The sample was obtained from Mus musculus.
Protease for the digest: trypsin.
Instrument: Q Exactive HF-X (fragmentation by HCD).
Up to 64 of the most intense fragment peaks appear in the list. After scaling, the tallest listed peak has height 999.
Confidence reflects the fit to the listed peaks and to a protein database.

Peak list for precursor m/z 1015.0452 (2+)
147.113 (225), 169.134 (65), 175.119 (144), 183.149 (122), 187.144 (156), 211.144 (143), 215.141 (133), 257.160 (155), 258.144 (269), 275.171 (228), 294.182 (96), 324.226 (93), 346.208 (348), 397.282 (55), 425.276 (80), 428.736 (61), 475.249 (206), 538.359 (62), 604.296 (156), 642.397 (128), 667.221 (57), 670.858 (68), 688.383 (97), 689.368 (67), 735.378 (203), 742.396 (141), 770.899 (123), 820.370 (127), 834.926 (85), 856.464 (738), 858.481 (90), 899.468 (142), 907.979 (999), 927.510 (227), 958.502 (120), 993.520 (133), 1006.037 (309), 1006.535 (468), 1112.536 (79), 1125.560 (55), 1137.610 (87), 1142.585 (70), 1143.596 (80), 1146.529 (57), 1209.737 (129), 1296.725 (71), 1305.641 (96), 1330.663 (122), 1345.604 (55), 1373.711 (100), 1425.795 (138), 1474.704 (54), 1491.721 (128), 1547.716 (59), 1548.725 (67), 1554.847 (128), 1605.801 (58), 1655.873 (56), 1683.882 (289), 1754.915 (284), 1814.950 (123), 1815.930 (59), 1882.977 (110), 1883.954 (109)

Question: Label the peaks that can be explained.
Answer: y1 at 147.113, int. PL-CO at 183.149, a2 at 187.144, int. PL at 211.144, b2 at 215.141, y2-H2O at 257.160, y2-NH3 at 258.144, y2 at 275.171, b3-H2O at 294.182, int. PLL at 324.226, y3 at 346.208, a4 at 397.282, b4 at 425.276, y4 at 475.249, b5 at 538.359, y5 at 604.296, y7 at 820.370, y16-NH3^2+ at 899.468, y16^2+ at 907.979, y17^2+ at 958.502, precursor-H2O^2+ at 1006.037, precursor-NH3^2+ at 1006.535, y11 at 1305.641, b13 at 1425.795, y13-NH3 at 1474.704, y13 at 1491.721, b14 at 1554.847, b15 at 1683.882, b16 at 1754.915, y16 at 1814.950, b17 at 1882.977

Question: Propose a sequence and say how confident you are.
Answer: LTPLLSVRESLSEEEAQK
Probability: 0.99

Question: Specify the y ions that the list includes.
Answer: y1, y2, y3, y4, y5, y7, y11, y13, y16 and y17.